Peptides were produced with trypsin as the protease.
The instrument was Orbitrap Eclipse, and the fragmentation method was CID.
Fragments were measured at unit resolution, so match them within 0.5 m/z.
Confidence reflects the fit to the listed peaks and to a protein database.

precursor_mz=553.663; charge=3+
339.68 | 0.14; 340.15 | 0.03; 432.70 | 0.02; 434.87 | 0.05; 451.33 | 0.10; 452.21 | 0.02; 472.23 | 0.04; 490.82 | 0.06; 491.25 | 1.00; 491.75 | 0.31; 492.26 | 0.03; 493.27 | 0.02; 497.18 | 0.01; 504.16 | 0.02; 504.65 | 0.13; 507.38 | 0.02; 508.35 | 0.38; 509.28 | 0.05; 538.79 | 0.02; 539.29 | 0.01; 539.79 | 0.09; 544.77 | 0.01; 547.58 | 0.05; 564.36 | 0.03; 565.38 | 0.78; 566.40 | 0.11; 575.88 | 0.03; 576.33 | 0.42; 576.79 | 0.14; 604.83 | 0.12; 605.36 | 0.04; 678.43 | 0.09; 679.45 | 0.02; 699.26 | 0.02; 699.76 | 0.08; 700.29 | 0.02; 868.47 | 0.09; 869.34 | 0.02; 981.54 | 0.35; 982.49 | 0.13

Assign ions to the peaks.
- y1 +K[TMTpro], 451.33
- y2 +G, 508.35
- y3 +G, 565.38
- y4 +L, 678.43
- y4++, 339.68
- b4, 868.47
- b4++, 434.87
- b5 +L, 981.54
- b5++, 491.25
- b7++ +LG, 576.33
- b8++ +G, 604.83
- y1 M+1, 452.21
- y2 M+1, 509.28
- y3 M+1, 566.40
- y4 M+1, 679.45
- b4 M+1, 869.34
- b5 M+1, 982.49

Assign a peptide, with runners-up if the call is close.
[TMTpro]-VYDWLLGGK[TMTpro] 0.99

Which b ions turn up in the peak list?
b4, b5, b7 and b8.

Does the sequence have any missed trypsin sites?
No missed sites.

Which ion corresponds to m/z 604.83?
Identity of m/z 604.83: b8++ - the first 8 residues (VYDWLLGG), charge 2+.

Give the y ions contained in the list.
y1, y2, y3 and y4.